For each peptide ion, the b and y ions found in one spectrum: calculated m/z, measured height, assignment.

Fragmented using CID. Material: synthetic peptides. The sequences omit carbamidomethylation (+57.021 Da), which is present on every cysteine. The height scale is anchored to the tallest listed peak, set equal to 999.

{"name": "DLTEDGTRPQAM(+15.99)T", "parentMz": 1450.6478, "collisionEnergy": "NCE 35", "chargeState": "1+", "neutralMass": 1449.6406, "moz": [459.209, 466.197, 563.249, 574.235, 631.257, 719.350, 732.305, 820.398, 877.420, 888.406, 985.458, 992.447, 1113.517, 1121.489, 1184.554, 1222.537, 1331.590, 1335.621], "RelativeIntensity": [1, 2, 32, 1, 1, 6, 4, 6, 999, 198, 4, 109, 44, 10, 34, 25, 89, 527], "ion": ["b_4+", "y_4+", "y_5+", "b_5+", "b_6+", "y_6+", "b_7+", "y_7+", "y_8+", "b_8+", "b_9+", "y_9+", "b_10+", "y_10+", "b_11+", "y_11+", "b_12+", "y_12+"]}

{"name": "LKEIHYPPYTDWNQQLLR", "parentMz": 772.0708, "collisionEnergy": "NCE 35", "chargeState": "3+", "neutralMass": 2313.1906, "moz": [242.186, 265.176, 288.203, 311.190, 329.206, 371.229, 386.227, 392.721, 401.287, 441.248, 479.267, 484.313, 489.774, 529.346, 536.780, 571.306, 587.304, 621.372, 621.830, 657.404, 668.836, 679.343, 717.362, 765.889, 771.447, 772.383, 784.435, 829.404, 847.420, 881.488, 893.433, 915.950, 957.463, 957.526, 978.541, 1014.005, 1037.013, 1070.547, 1072.553, 1101.061, 1141.604, 1173.601, 1242.652, 1336.664, 1357.679, 1433.717, 1530.770, 1543.758, 1657.801, 1693.833], "RelativeIntensity": [38, 2, 78, 18, 29, 61, 17, 15, 131, 22, 91, 62, 59, 187, 34, 176, 77, 379, 379, 282, 56, 493, 166, 999, 6, 2, 696, 173, 306, 85, 118, 102, 474, 474, 22, 280, 343, 194, 246, 39, 93, 173, 44, 42, 87, 54, 33, 21, 12, 5], "ion": ["b_2+", "y_4++", "y_2+", "b_5++", "y_5++", "b_3+", "y_6++", "b_6++", "y_3+", "b_7++", "y_7++", "b_4+", "b_8++", "y_4+", "y_8++", "b_9++", "y_9++", "b_5+", "b_10++", "y_5+", "y_10++", "b_11++", "y_11++", "y_12++", "y_6+", "b_12++", "b_6+", "b_13++", "y_13++", "b_7+", "b_14++", "y_14++", "b_15++", "y_7+", "b_8+", "b_16++", "y_16++", "b_17++", "y_8+", "y_17++", "b_9+", "y_9+", "b_10+", "y_10+", "b_11+", "y_11+", "y_12+", "b_12+", "b_13+", "y_13+"]}

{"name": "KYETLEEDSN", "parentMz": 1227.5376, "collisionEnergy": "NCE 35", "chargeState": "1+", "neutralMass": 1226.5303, "moz": [421.208, 464.162, 522.256, 593.205, 635.340, 706.289, 764.383, 807.337, 893.425, 936.379, 1008.452, 1095.484, 1099.443], "RelativeIntensity": [27, 6, 26, 14, 180, 16, 272, 46, 342, 31, 999, 337, 52], "ion": ["b_3+", "y_4+", "b_4+", "y_5+", "b_5+", "y_6+", "b_6+", "y_7+", "b_7+", "y_8+", "b_8+", "b_9+", "y_9+"]}

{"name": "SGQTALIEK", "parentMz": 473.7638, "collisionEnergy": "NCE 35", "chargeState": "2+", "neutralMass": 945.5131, "moz": [145.061, 147.113, 273.119, 276.155, 287.184, 337.708, 374.167, 389.239, 401.737, 430.248, 445.204, 502.324, 558.288, 573.361, 671.372, 674.408, 800.415, 802.467, 859.488], "RelativeIntensity": [44, 43, 164, 220, 1, 3, 210, 235, 629, 45, 118, 278, 128, 398, 132, 999, 141, 94, 20], "ion": ["b_2+", "y_1+", "b_3+", "y_2+", "y_5++", "y_6++", "b_4+", "y_3+", "y_7++", "y_8++", "b_5+", "y_4+", "b_6+", "y_5+", "b_7+", "y_6+", "b_8+", "y_7+", "y_8+"]}

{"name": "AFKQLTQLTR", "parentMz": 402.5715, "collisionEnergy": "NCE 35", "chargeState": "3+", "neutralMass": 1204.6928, "moz": [138.587, 174.108, 175.119, 195.129, 219.113, 238.137, 259.158, 276.167, 294.679, 309.682, 345.203, 347.208, 366.224, 389.251, 409.232, 430.253, 465.774, 475.266, 494.301, 516.298, 517.309, 567.835, 588.350, 618.357, 689.398, 731.441, 817.457, 859.500, 930.541], "RelativeIntensity": [1, 4, 87, 17, 176, 1, 71, 168, 21, 164, 298, 18, 25, 452, 28, 31, 73, 25, 999, 23, 544, 191, 86, 45, 68, 4, 20, 10, 1], "ion": ["y_2++", "b_3++", "y_1+", "y_3++", "b_2+", "b_4++", "y_4++", "y_2+", "b_5++", "y_5++", "b_6++", "b_3+", "y_6++", "y_3+", "b_7++", "y_7++", "b_8++", "b_4+", "y_8++", "b_9++", "y_4+", "y_9++", "b_5+", "y_5+", "b_6+", "y_6+", "b_7+", "y_7+", "b_8+"]}

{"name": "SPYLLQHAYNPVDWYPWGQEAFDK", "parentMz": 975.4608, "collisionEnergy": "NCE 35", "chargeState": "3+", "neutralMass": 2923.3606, "moz": [305.148, 348.155, 369.177, 397.688, 409.208, 420.224, 461.239, 480.245, 490.727, 537.274, 574.324, 609.288, 620.785, 642.822, 692.356, 702.382, 713.825, 737.346, 749.870, 794.368, 820.873, 839.441, 842.910, 869.399, 980.447, 1043.471, 1073.542, 1077.500, 1094.518, 1112.000, 1158.547, 1176.029, 1187.584, 1232.572, 1240.563, 1258.587, 1284.637, 1289.114, 1383.706, 1389.635, 1419.172, 1426.643, 1498.733, 1541.670, 1684.812, 1737.791, 1847.875, 1851.834], "RelativeIntensity": [4, 9, 16, 4, 27, 9, 13, 26, 12, 6, 35, 38, 121, 26, 80, 32, 53, 38, 175, 70, 41, 102, 330, 167, 42, 22, 103, 999, 59, 23, 71, 25, 205, 31, 212, 34, 42, 16, 24, 39, 17, 49, 79, 71, 40, 16, 60, 3], "ion": ["y_5++", "b_3+", "y_6++", "y_7++", "y_3+", "b_7++", "b_4+", "y_4+", "y_8++", "b_9++", "b_5+", "y_5+", "y_10++", "b_11++", "b_12++", "b_6+", "y_11++", "y_6+", "b_13++", "y_7+", "y_13++", "b_7+", "b_14++", "y_14++", "y_8+", "y_17++", "b_9+", "y_9+", "b_18++", "y_18++", "b_19++", "y_19++", "b_10+", "y_20++", "y_10+", "b_21++", "b_11+", "y_21++", "b_12+", "b_23++", "y_23++", "y_11+", "b_13+", "y_12+", "b_14+", "y_14+", "b_15+", "y_15+"]}

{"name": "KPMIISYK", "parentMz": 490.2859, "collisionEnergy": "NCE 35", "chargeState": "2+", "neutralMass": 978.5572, "moz": [147.113, 226.155, 235.643, 255.650, 292.185, 310.176, 312.192, 335.701, 357.195, 377.712, 397.208, 417.233, 470.280, 510.292, 583.364, 623.376, 670.396, 754.417, 833.459, 851.470], "RelativeIntensity": [22, 41, 1, 1, 12, 32, 1, 1, 8, 9, 63, 3, 34, 74, 41, 103, 43, 198, 137, 999], "ion": ["y_1+", "b_2+", "b_4++", "y_4++", "b_5++", "y_2+", "y_5++", "b_6++", "b_3+", "y_6++", "y_3+", "b_7++", "b_4+", "y_4+", "b_5+", "y_5+", "b_6+", "y_6+", "b_7+", "y_7+"]}